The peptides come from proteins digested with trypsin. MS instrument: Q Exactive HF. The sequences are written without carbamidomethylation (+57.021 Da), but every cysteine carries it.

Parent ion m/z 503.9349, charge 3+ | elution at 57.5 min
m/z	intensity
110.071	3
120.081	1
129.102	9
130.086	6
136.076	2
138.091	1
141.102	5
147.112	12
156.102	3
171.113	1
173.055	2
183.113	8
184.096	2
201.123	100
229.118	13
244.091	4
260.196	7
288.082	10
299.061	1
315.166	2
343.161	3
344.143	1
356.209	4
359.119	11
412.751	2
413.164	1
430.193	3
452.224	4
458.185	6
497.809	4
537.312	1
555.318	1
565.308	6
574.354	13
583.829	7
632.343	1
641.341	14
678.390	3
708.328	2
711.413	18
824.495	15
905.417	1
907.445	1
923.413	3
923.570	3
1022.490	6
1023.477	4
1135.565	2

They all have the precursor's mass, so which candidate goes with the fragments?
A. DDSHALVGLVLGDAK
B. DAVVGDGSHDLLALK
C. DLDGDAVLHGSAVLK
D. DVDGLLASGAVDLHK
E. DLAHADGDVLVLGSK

C.

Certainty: firm
Fragment ions: 110.071: immonium H | 129.102: y_1-H2O | 130.086: y_1-NH3 | 147.112: y_1 | 171.113: int. AV | 173.055: int. DG | 201.123: a_2 | 229.118: b_2 | 244.091: int. GDA | 260.196: y_2 | 288.082: int. DGD | 315.166: int. GSAV | 343.161: int. GDAV | 344.143: b_3 | 356.209: y_7 2+ | 359.119: int. DGDA | 412.751: y_8 2+ | 497.809: y_10 2+ | 555.318: y_11 2+ | 574.354: y_6 | 583.829: y_12 2+ | 641.341: y_13 2+ | 711.413: y_7 | 824.495: y_8 | 923.570: y_9